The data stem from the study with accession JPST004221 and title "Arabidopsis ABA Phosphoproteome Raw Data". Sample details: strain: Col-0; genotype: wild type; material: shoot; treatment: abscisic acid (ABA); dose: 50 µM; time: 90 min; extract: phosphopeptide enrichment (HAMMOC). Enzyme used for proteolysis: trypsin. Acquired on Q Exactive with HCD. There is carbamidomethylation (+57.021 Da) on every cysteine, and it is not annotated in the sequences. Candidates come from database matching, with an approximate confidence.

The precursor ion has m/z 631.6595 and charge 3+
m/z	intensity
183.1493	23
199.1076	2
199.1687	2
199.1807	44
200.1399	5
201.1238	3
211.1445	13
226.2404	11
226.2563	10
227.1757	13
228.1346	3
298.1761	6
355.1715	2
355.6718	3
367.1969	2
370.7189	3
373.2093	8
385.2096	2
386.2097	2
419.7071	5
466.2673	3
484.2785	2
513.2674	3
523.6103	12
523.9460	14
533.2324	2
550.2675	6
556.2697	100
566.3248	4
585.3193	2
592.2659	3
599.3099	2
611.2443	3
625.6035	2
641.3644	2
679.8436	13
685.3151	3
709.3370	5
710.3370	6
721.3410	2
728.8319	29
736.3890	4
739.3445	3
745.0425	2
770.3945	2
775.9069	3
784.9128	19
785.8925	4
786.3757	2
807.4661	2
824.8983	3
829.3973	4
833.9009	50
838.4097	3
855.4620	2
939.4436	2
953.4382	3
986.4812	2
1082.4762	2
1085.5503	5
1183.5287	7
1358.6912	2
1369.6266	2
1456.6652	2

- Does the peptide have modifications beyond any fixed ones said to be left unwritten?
  Yes, the following: phosphorylation on S14.

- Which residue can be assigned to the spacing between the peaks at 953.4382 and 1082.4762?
  The peaks are 129.0380 apart, matching glutamate (E) with residue mass 129.0426.

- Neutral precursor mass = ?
  It is 1891.957 Da, since (m/z − 1.00728) × 3 gives that value.

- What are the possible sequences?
  - LIPLSSVTEDVKAS(ph)PEK: 99%

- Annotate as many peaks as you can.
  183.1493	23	internal IP-CO
199.1076	2	?
199.1687	2	?
199.1807	44	a2
200.1399	5	internal KA
201.1238	3	internal LS
211.1445	13	internal IP
226.2404	11	?
226.2563	10	?
227.1757	13	b2
228.1346	3	?
298.1761	6	internal PLS
355.1715	2	?
355.6718	3	?
367.1969	2	?
370.7189	3	y7-H3PO4++
373.2093	8	y3
385.2096	2	internal PLSS
386.2097	2	?
419.7071	5	y7++
466.2673	3	?
484.2785	2	internal PLSSV
513.2674	3	y5-H3PO4
523.6103	12	?
523.9460	14	?
533.2324	2	y9-NH3++
550.2675	6	?
556.2697	100	y15+++
566.3248	4	?
585.3193	2	?
592.2659	3	y10++
599.3099	2	?
611.2443	3	y5
625.6035	2	?
641.3644	2	y6-H3PO4
679.8436	13	y13-H3PO4++
685.3151	3	y12++
709.3370	5	?
710.3370	6	?
721.3410	2	?
728.8319	29	y13++
736.3890	4	y14-H3PO4++
739.3445	3	y6
745.0425	2	?
770.3945	2	?
775.9069	3	?
784.9128	19	y15-H3PO4++
785.8925	4	?
786.3757	2	?
807.4661	2	?
824.8983	3	y15-H2O++
829.3973	4	?
833.9009	50	y15++
838.4097	3	y7
855.4620	2	y8-H3PO4
939.4436	2	?
953.4382	3	y8
986.4812	2	?
1082.4762	2	y9
1085.5503	5	y10-H3PO4
1183.5287	7	y10
1358.6912	2	y13-H3PO4
1369.6266	2	y12
1456.6652	2	y13